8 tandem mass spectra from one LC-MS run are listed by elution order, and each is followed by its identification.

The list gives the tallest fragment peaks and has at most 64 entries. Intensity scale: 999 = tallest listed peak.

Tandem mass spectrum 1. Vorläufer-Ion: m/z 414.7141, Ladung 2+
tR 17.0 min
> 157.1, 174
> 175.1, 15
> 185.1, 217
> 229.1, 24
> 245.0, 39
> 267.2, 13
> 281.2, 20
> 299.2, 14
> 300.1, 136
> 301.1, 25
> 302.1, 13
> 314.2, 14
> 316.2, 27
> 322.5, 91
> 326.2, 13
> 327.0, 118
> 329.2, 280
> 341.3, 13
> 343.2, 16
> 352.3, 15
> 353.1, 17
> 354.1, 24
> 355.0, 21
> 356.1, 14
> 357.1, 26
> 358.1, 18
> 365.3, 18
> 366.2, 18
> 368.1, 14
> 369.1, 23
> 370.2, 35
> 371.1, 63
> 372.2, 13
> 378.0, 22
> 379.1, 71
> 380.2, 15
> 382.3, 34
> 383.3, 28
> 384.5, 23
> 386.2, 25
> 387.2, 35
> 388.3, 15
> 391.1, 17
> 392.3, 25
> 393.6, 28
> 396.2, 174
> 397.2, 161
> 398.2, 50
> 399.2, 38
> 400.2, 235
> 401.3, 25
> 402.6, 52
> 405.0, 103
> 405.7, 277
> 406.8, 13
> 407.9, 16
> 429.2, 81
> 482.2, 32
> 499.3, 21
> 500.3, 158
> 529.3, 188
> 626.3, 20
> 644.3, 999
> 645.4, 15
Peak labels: 157.1 (a2 or y1-H2O); 185.1 (b2); 300.1 (b3); 329.2 (y3); 400.2 (y4); 405.7 (prec-H2O(2+)); 429.2 (b4); 482.2 (b5-H2O); 500.3 (b5); 529.3 (y5); 644.3 (y6); 645.4 (y6 13C)
Potential peptides:
#1 ALDEAPGR [99%]
Mods: none | Protein match: Large ribosomal subunit protein uL1 (rpl1, P41199) | Protein positions: 12-19

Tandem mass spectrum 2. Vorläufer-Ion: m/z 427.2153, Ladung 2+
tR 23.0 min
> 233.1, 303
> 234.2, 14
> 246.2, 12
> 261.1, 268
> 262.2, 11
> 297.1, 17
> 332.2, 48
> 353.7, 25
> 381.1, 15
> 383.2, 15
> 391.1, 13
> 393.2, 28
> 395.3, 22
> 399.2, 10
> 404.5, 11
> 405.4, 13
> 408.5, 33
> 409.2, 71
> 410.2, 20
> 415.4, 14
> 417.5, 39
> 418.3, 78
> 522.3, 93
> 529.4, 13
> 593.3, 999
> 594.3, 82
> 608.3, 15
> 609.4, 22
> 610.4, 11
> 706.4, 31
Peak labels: 233.1 (a2); 246.2 (y2); 261.1 (b2); 332.2 (b3); 353.7 (y6(2+)); 393.2 (y3); 418.3 (prec-H2O(2+)); 522.3 (y4); 593.3 (y5); 594.3 (y5 13C); 608.3 (b5); 706.4 (y6)
Potential peptides:
#1 FLAEM[Oxidation]AR [99%]
Mods: oxidation on M5

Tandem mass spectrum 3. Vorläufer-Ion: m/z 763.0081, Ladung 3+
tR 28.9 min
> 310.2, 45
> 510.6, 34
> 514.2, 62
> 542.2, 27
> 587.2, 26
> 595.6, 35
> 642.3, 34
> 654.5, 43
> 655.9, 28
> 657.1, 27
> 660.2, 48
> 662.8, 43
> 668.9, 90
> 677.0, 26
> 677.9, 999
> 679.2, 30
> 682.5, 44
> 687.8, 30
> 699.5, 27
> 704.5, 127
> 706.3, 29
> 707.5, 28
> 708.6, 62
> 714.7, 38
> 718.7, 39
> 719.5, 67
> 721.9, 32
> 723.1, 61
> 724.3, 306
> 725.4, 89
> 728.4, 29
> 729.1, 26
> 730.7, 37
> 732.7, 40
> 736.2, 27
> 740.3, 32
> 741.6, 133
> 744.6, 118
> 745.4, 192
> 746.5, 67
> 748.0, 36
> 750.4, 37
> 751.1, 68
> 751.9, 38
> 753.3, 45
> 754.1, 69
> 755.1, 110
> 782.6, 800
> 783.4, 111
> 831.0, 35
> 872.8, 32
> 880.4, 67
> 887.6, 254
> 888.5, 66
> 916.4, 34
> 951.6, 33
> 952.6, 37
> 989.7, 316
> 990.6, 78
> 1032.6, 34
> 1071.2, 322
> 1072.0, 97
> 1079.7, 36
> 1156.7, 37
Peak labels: 310.2 (y2); 514.2 (y4); 542.2 (b4-H2O); 668.9 (b11(2+)); 704.5 (b12(2+)); 706.3 (y6-H2O); 724.3 (y6); 725.4 (y6 13C); 745.4 (b6-NH3); 746.5 (b6-NH3 13C); 782.6 (b13(2+)); 880.4 (y7); 887.6 (b15(2+)); 989.7 (b17(2+)); 1071.2 (b18(2+))
Potential peptides:
#1 RM[Oxidation]QQSDEESTQARPLGM[Oxidation]YQ [99%]
Mods: oxidation on M2 and oxidation on M17

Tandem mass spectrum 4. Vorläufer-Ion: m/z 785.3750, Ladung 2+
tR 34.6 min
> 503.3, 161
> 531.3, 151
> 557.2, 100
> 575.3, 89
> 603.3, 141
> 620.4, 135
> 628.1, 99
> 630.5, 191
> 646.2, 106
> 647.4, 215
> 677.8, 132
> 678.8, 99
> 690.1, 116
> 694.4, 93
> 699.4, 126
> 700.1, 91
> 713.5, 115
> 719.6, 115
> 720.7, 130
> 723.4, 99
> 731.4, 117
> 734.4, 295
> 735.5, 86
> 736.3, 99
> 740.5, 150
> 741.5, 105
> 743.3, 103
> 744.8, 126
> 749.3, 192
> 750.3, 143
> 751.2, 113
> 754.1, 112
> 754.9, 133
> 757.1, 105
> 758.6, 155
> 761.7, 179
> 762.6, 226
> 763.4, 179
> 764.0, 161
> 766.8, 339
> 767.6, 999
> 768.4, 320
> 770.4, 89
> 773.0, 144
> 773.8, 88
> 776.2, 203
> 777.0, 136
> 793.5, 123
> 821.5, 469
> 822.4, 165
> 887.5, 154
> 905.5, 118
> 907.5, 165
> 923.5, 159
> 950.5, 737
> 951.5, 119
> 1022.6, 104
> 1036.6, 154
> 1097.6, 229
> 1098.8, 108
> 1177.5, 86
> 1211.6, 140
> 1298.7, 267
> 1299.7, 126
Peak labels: 503.3 (y5); 603.3 (b6-NH3); 620.4 (b6); 647.4 (y7); 699.4 (y14(2+)); 731.4 (b7-H2O); 734.4 (y8); 735.5 (y8 13C); 749.3 (b7); 821.5 (y9); 822.4 (y9 13C); 905.5 (b9-H2O); 923.5 (b9); 950.5 (y10); 951.5 (y10 13C); 1097.6 (y11); 1177.5 (b13-H2O); 1211.6 (y12); 1298.7 (y13); 1299.7 (y13 13C)
Potential peptides:
#1 ATVSNFESSSGGADLK [99%]
Mods: none | Protein match: CARDB domain-containing protein (JK351_08995, A0A8T5C3J5) | Protein positions: 49-64

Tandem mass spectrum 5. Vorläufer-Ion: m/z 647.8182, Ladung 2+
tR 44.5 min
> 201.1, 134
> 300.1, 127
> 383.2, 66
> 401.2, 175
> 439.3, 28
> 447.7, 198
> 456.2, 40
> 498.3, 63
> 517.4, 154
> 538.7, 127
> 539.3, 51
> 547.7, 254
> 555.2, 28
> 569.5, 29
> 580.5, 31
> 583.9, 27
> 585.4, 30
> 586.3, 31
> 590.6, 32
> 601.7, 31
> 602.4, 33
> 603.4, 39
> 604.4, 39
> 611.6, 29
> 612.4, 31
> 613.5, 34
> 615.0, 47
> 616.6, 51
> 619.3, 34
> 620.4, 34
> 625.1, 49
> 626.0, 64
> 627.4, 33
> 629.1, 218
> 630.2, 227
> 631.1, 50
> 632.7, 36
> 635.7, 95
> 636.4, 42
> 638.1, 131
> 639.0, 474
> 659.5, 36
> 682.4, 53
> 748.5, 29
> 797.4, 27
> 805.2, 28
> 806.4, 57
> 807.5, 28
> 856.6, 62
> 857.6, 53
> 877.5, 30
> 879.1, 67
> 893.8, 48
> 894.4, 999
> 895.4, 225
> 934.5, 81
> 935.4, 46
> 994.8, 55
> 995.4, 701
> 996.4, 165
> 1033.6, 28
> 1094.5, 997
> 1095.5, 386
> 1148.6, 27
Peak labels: 201.1 (b2); 300.1 (b3); 383.2 (b4-H2O); 401.2 (b4); 447.7 (y7(2+)); 498.3 (b5); 538.7 (y9-H2O(2+)); 547.7 (y9(2+)); 613.5 (b6); 625.1 (y4); 639.0 (prec-H2O(2+)); 682.4 (y5); 797.4 (y6); 856.6 (b8); 894.4 (y7); 895.4 (y7 13C); 995.4 (y8); 996.4 (y8 13C); 1094.5 (y9); 1095.5 (y9 13C); 1148.6 (b10)
Potential peptides:
#1 TVVTPDGWYEK [99%]
Mods: none

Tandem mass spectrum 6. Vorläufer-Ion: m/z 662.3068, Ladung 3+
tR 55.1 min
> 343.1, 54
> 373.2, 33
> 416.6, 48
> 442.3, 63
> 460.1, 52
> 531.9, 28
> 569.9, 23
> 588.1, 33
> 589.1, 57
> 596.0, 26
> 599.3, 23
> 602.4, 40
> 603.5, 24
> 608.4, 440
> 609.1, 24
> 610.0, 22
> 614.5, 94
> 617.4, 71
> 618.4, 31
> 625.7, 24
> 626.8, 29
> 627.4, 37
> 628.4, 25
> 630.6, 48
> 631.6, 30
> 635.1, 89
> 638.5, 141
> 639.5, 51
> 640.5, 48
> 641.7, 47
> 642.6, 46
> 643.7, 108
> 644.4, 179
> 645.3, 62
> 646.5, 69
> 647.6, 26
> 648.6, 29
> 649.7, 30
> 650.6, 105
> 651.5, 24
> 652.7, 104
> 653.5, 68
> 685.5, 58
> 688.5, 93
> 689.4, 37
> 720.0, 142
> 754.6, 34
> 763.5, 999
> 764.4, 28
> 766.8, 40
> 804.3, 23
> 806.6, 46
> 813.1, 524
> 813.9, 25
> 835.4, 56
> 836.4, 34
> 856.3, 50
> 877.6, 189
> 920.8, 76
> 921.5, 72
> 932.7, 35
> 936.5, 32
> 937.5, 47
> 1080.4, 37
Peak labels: 460.1 (b5); 531.9 (y8(2+)); 608.4 (y15-H2O(3+)); 614.5 (y15(3+)); 638.5 (y10(2+)); 650.6 (b12(2+)); 685.5 (y5); 720.0 (y11(2+)); 763.5 (y12(2+)); 813.1 (y13(2+)); 877.6 (y14(2+))
Potential peptides:
#1 SGSEVSYVNDDFPLYHR [99%]
Mods: none | Protein match: Methyltransferase domain-containing protein (JK351_02255, A0A8T5BVS7) | Protein positions: 159-175

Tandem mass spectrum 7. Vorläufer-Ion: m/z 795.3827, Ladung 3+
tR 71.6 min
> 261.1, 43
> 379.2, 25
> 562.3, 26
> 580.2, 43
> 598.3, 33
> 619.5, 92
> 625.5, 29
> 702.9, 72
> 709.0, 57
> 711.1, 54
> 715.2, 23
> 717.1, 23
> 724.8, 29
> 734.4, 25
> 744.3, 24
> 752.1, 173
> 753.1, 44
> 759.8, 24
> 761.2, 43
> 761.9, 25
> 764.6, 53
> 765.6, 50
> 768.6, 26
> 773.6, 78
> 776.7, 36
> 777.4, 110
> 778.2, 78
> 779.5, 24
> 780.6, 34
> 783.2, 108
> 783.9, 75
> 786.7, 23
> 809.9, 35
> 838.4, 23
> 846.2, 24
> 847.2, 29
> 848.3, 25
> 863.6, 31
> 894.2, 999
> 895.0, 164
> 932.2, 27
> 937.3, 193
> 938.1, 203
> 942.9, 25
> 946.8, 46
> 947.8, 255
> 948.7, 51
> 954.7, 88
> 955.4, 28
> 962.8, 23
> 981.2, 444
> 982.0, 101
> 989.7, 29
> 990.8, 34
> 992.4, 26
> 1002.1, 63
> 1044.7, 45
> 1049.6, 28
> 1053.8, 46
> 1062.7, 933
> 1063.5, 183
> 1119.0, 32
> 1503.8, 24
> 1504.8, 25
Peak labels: 261.1 (b2); 562.3 (y4); 580.2 (b5-H2O); 598.3 (b5); 619.5 (y17-H2O(3+)); 809.9 (y14(2+)); 894.2 (y16(2+)); 937.3 (y17(2+)); 981.2 (y18(2+)); 1062.7 (y19(2+))
Potential peptides:
#1 LFYSSPADPIDSDLSTLYHDK [90%]
Mods: none | Protein match: Volactin (volA, D4GU28) | Protein positions: 114-134

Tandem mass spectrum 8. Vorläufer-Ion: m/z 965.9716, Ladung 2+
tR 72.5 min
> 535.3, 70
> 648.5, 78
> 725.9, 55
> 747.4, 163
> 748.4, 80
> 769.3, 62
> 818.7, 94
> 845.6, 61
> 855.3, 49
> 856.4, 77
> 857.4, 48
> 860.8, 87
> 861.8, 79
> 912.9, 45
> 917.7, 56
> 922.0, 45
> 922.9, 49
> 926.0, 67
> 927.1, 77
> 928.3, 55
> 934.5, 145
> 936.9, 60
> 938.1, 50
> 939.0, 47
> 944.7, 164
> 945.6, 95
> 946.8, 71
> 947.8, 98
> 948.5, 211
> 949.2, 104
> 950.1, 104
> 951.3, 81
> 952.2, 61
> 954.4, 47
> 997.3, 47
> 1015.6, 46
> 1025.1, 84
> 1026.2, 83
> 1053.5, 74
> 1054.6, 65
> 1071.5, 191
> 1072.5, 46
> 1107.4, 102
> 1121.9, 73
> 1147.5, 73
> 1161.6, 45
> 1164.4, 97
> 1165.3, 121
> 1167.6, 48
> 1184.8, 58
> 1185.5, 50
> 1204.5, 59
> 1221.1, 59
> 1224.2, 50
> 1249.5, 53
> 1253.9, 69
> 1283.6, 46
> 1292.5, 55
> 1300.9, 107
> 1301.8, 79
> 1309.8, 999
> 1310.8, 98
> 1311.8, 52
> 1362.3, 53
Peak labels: 535.3 (b6); 648.5 (b7); 747.4 (b8); 748.4 (b8 13C); 769.3 (y6); 818.7 (y16(2+)); 856.4 (y7); 857.4 (y7 13C); 917.7 (b10); 1053.5 (y10-H2O); 1071.5 (y10); 1072.5 (y10 13C); 1167.6 (y11-NH3); 1283.6 (y12); 1309.8 (b14); 1310.8 (b14 13C)
Potential peptides:
#1 [Gln->pyro-Glu]-QIAPAALVLGSASM[Oxidation]GNEM[Oxidation]R [99%]
Mods: cyclisation to pyroglutamate on the N-terminus, oxidation on M14 and oxidation on M18

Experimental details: This one is from Haloferax volcanii. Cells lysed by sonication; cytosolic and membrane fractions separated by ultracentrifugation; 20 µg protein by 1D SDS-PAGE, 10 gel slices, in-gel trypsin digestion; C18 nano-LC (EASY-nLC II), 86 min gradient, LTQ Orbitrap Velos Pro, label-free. Conditions of this sample: strain: H66; genotype: wild type; material: cells; extract: cytosolic fraction; medium: Hv-Ca medium with uracil; time: exponential phase (OD650 0.6-0.74). Protease used: trypsin. Precursors were fragmented using CID; instrument: LTQ Orbitrap Velos. Fragment tolerance: 0.5 m/z.